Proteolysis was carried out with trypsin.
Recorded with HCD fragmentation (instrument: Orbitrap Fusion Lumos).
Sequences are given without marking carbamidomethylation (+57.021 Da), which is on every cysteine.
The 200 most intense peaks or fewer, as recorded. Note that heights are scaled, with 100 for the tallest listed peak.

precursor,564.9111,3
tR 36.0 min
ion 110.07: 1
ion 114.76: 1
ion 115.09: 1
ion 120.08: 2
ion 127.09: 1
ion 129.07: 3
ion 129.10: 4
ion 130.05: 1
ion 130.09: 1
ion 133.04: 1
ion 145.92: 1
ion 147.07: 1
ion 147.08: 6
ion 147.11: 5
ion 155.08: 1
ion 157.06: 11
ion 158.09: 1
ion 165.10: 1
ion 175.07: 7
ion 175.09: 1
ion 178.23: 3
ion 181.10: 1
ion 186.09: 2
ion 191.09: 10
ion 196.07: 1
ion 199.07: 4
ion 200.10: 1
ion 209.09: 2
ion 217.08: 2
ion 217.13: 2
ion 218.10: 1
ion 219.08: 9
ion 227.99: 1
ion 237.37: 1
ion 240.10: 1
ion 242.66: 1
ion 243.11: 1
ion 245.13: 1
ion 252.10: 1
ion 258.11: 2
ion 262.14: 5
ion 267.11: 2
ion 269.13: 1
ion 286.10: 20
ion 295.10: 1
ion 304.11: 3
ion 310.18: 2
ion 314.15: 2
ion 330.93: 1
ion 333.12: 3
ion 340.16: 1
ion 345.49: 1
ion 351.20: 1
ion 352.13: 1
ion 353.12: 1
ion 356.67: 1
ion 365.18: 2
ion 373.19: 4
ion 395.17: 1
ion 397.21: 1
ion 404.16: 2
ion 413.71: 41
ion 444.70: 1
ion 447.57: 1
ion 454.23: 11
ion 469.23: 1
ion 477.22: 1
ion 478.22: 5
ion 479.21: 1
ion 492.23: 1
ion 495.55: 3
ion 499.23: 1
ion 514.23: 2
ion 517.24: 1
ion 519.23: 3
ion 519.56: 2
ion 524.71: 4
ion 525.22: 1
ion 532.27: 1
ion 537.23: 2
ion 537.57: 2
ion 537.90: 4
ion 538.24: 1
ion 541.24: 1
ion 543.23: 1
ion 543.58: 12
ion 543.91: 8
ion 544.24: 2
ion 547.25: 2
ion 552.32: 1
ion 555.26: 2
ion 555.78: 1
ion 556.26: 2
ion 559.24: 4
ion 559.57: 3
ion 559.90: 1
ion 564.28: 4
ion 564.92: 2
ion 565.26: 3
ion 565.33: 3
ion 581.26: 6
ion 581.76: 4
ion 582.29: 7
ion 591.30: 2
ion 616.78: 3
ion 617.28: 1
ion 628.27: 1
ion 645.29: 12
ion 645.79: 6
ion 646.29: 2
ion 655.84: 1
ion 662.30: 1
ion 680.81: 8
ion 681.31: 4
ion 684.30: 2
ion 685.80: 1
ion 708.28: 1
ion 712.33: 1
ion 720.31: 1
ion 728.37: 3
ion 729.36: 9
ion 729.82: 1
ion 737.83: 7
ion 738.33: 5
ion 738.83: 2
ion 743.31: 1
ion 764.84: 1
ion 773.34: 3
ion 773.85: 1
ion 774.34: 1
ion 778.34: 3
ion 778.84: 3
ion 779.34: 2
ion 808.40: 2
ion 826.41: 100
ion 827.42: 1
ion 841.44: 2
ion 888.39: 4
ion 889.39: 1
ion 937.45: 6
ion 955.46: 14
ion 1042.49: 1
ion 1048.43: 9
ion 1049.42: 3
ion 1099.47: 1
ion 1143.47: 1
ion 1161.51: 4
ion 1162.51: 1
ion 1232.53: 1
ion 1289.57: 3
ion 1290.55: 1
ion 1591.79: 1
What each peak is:
y1 +K: 147.11
y2 +D: 262.14
y4 +SE: 478.22
y5 +L: 591.30
y6 +H: 728.37
y7 +C: 888.39
y7²⁺: 444.70
y8 +C: 1048.43
y8²⁺: 524.71
y9 +I: 1161.51
y9²⁺: 581.26
y10²⁺ +A: 616.78
y11 +G: 1289.57
y11²⁺: 645.29
y12²⁺ +A: 680.81
y13²⁺ +N: 737.83
y14²⁺ +A: 773.34
b2 +M[+15.9949]A: 219.08
b3 +N: 333.12
b4 +A: 404.16
y1-H2O: 129.10
y1-NH3: 130.09
y14-NH3²⁺: 764.84
b2-CH4SO: 155.08
b3-CH4SO: 269.13
b4-CH4SO: 340.16
b7-NH3: 628.27
a2: 191.09
precursor-CH4SO³⁺: 543.58
precursor-NH3³⁺: 559.24
precursor³⁺: 564.92
AGA internal: 200.10
NAG internal: 243.11
ANAG internal: 314.15
imm. H: 110.07
imm. C(cam): 133.04
y8²⁺ 13C: 525.22
precursor-CH4SO³⁺ 13C: 543.91
precursor-CH4SO³⁺ 13C2: 544.24
precursor-NH3³⁺ 13C: 559.57
precursor-NH3³⁺ 13C2: 559.90
y9²⁺ 13C: 581.76
y10²⁺ 13C: 617.28
y11²⁺ 13C: 645.79
y11²⁺ 13C2: 646.29
y12²⁺ 13C: 681.31
y13²⁺ 13C: 738.33
y13²⁺ 13C2: 738.83
y14²⁺ 13C: 773.85
y7 13C: 889.39
y8 13C: 1049.42
y9 13C: 1162.51
Leading candidate: M[+15.9949]ANAGAICCHLSEDK
Certainty: secure
PTMs: oxidation on M1
Calculated mass: 1691.7066 Da
Error: +2.9 ppm
Explained intensity: 34%
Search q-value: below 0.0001
Neutral mass: 1691.711 Da
Order taken from the database: S12-E13